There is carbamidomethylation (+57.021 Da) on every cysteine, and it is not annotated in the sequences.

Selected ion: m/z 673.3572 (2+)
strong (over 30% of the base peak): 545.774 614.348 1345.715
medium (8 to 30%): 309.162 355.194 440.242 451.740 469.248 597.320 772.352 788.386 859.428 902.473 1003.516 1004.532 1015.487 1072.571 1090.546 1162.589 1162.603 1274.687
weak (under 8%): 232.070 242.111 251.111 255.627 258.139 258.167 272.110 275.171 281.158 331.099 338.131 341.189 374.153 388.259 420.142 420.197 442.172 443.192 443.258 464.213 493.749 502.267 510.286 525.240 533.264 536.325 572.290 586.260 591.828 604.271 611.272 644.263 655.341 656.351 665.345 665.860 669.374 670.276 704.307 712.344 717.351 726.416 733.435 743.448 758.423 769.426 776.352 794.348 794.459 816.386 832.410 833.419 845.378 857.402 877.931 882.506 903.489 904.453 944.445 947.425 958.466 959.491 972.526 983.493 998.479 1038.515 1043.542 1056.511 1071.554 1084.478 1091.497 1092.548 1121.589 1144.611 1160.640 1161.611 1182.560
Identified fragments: 275.171: y2, 355.194: internal KPE, 388.259: y3, 451.740: y7^2, 493.749: y8-17^2, 502.267: y8^2, 545.774: y9^2, 572.290: y10-18^2, 586.260: b6-18, 597.320: y5-17, 604.271: b6, 614.348: y5, 902.473: y7, 958.466: b9, 1003.516: y8, 1071.554: b10, 1090.546: y9, 1161.611: y10, 1182.560: b11-17, 1274.687: y11, 1345.715: p
Likeliest peptide: ALASTCKPELQK (prob. 99%)
Chemical formula: C57H100N16O19S
Calculated monoisotopic mass: 1344.7071 Da
Explained intensity: 46%
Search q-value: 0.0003
Protein match: Protein Niban 1 (Niban1, Q3UW53)
Location: 510-521
Protein's organism: Mus musculus
Observed mass: 1344.700 Da
Stretches of unproven order: P8-E9, Q11-K12

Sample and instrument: This sample is of Mus musculus origin. Recorded for this sample: material: sperm from caudal epididymis; time: 8 weeks old; multiplexed genotypes: Tmem232 knockout and wild type. The protease here was trypsin. Analysis was carried out on timsTOF Pro. Fragment m/z values are singly charged equivalents where a charge could be assigned, and as recorded otherwise.